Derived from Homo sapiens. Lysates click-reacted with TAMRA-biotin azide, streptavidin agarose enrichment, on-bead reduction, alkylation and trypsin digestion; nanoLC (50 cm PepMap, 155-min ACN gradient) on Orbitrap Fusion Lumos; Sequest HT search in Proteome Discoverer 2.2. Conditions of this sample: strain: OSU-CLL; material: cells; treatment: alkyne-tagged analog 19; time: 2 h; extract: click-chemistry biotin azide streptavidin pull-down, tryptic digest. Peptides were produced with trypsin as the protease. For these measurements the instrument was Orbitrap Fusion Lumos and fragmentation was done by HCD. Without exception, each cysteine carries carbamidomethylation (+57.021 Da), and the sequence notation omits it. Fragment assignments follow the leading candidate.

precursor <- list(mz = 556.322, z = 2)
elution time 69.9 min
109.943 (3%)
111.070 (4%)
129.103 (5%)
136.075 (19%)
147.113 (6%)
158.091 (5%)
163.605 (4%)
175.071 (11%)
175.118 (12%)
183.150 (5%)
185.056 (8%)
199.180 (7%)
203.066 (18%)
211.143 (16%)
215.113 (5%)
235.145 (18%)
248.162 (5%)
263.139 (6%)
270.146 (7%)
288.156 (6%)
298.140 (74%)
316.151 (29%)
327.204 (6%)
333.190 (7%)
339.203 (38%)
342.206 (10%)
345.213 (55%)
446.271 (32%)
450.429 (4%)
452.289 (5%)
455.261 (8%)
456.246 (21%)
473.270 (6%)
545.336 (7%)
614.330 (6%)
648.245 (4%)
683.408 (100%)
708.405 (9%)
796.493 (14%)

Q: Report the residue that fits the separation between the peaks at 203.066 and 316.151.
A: gap=113.085; residue=leucine or isoleucine (L/I); residue mass=113.084

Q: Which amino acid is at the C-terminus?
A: K, that is, lysine.

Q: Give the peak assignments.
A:
m/z 129.10: y_1-18
m/z 147.11: y_1
m/z 175.07: a_2
m/z 183.15: int. LP-28
m/z 185.06: b_2-18
m/z 203.07: b_2
m/z 211.14: int. LP
m/z 248.16: y_2
m/z 288.16: a_3
m/z 298.14: b_3-18
m/z 316.15: b_3
m/z 327.20: y_3-18
m/z 339.20: int. PLQ
m/z 342.21: y_6(2+)
m/z 345.21: y_3
m/z 452.29: int. LPLQ
m/z 455.26: y_4-18
m/z 456.25: y_4-17
m/z 473.27: y_4
m/z 683.41: y_6
m/z 796.49: y_7

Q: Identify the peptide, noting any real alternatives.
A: DSLLPLQPTK
Confidence: very strong

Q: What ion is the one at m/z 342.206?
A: m/z: 342.206 | Ion: y_6(2+) | Description: the last 6 residues (PLQPTK), charge 2+

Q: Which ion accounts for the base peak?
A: Identity of m/z 683.408: y_6 - the last 6 residues (PLQPTK), charge 1+.

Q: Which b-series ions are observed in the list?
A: b2 and b3.

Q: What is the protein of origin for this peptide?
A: Signal-induced proliferation-associated 1-like protein 3 (SIPA1L3, O60292), residues 269 to 278.